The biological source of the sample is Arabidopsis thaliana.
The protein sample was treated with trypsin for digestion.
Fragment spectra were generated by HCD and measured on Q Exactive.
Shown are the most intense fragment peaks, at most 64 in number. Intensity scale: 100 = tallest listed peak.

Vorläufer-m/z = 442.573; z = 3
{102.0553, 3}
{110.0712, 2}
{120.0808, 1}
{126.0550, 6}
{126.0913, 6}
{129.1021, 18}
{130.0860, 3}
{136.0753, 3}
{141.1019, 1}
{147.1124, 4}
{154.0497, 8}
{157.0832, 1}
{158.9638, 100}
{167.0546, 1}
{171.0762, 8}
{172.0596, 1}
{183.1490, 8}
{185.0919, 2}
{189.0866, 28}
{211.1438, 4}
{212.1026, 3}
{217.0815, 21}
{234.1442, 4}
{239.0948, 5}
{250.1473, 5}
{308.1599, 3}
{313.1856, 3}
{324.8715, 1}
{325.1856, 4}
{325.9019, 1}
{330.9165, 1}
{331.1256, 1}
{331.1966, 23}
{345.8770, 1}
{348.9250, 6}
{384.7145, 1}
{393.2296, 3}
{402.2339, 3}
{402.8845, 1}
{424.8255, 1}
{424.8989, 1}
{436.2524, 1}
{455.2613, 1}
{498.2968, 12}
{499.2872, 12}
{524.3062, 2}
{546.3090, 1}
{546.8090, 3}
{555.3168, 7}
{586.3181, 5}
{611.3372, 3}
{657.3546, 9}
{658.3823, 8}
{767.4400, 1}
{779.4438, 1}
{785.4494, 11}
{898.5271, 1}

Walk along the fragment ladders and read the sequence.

The precursor sits at m/z 442.573 with charge 3+, so the neutral mass is 1324.697 Da.

The y ladder begins at 19.018 (water plus a proton) and is read from the C-terminus:
y1 147.1124: +128.0946 = K
y2 234.1442: +87.0318 = S
y3 331.1966: +97.0524 = P
y4 402.2339: +71.0373 = A
y5 499.2872: +97.0533 = P
y6 586.3181: +87.0309 = S
y7 657.3546: +71.0365 = A
y8 785.4494: +128.0948 = K
y9 898.5271: +113.0777 = L/I
Gap from the last y ion to MH+: 427.18 = a gap, left open

The b series goes from the N-terminus, and its starting value is a proton (1.007):
b2 217.0815: +216.0742 = a mass that would fit C + L/I, or D + T, or E + S
b3 331.1256: +114.0441 = N

Across the two ladders, b 331.1256 to the complement of y 898.5271: 97.06 = P

What the steps support is <gap 216.0742>NPLKASPAPSK; they leave the rest open. L stands for leucine or isoleucine, which have the same mass.

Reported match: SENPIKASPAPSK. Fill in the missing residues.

216.0742 = SE (calculated 216.075)
Peptide mass: 1324.699 Da (calculated).

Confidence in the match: 99%
Fragment assignments: immonium E at 102.0553, y1-18 at 129.1021, y1-17 at 130.0860, y1 at 147.1124, PI-28 internal at 183.1490, SP internal at 185.0919, a2 at 189.0866, PI internal at 211.1438, NP internal at 212.1026, b2 at 217.0815, y2 at 234.1442, y5^2 at 250.1473, y3-18 at 313.1856, NPI internal at 325.1856, b3 at 331.1256, y3 at 331.1966, y8-17^2 at 384.7145, y8^2 at 393.2296, y4 at 402.2339, y10^2 at 498.2968, y5 at 499.2872, y11-18^2 at 546.3090, y11-17^2 at 546.8090, y11^2 at 555.3168, y6 at 586.3181, y7 at 657.3546, y8-18 at 767.4400, y8 at 785.4494, y9 at 898.5271